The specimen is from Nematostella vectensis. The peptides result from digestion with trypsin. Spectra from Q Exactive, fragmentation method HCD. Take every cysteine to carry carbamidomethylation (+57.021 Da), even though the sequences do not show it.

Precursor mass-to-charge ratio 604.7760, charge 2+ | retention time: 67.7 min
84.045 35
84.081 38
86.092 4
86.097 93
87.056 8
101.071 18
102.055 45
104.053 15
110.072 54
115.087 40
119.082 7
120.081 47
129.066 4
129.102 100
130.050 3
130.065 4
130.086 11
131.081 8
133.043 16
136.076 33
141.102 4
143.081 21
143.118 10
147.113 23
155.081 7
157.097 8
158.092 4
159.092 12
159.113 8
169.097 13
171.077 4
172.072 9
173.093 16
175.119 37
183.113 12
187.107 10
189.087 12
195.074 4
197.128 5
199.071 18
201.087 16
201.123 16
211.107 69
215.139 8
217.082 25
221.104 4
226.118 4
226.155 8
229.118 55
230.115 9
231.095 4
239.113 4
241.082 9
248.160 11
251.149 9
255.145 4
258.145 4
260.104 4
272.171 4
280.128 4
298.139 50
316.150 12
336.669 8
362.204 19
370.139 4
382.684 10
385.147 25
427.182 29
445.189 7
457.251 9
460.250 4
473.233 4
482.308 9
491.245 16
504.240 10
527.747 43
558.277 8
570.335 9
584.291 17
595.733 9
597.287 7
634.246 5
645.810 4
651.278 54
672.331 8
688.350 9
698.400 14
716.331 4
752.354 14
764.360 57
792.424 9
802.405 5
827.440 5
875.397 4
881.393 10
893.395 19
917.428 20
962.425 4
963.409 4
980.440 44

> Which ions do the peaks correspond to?
y1 +K at 147.11, y2 +T at 248.16, y3 +N at 362.20, y4 +E at 491.25, y5 +C at 651.28, y6 +I at 764.36, y6^2 at 382.68, y7 +E at 893.40, y8 +S at 980.44, b1 +[Acetyl]-S at 130.05, b2 +V at 229.12, b3 +S at 316.15, b4 +E at 445.19, b5 +I at 558.28, y1-18 at 129.10, y1-17 at 130.09, y4-18 at 473.23, y5-17 at 634.25, y7-18 at 875.40, y8-18 at 962.43, y8-17 at 963.41, b2-18 at 211.11, b3-18 at 298.14, b4-18 at 427.18, a1 at 102.06, a2 at 201.12, imm. E-18 at 84.05, imm. K-17 at 84.08, imm. L/I at 86.10, imm. N at 87.06, imm. C(cam) at 133.04

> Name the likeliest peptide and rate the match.
[Acetyl]-SVSEICENTK (prob. 0.99)

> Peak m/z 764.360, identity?
m/z 764.360, ion y6, the last 6 residues (ICENTK), charge 1+.